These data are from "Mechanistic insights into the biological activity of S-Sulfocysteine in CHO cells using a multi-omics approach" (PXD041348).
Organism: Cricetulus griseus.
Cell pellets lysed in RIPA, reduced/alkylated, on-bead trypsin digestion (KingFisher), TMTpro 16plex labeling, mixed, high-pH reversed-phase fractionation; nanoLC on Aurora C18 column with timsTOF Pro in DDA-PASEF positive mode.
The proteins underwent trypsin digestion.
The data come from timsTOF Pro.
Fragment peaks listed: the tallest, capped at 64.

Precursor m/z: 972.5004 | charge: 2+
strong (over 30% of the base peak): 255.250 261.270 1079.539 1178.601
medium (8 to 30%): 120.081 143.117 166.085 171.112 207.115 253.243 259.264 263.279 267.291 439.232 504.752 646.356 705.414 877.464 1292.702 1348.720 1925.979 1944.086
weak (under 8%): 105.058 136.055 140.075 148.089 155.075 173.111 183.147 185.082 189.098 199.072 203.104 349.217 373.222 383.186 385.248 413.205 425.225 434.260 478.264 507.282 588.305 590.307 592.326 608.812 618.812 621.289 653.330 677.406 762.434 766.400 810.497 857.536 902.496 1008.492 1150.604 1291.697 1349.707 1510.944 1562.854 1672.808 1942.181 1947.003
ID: [TMTpro]-EGTIGDMAVLGITESF
Confidence: confident
PTMs: a TMTpro tag on the N-terminus
Molecular formula: C79[13C]7H139N17[15N]2O29S
Calculated monoisotopic mass: 1942.9882 Da
Bonds covered: 12 of 15
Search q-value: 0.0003
Measured neutral mass: 1942.986 Da
Order taken from the database: G2-T3, I12-T13, E14-S15
Ions assigned: immonium F 120.081; y1 166.085; internal LGIT 385.248; b1 434.260; b3 592.326; b4 705.414; b5 762.434; y7 766.400; b6 877.464; b7 1008.492; b8 1079.539; b9 1178.601; b10 1291.697; b11 1348.720; b13 1562.854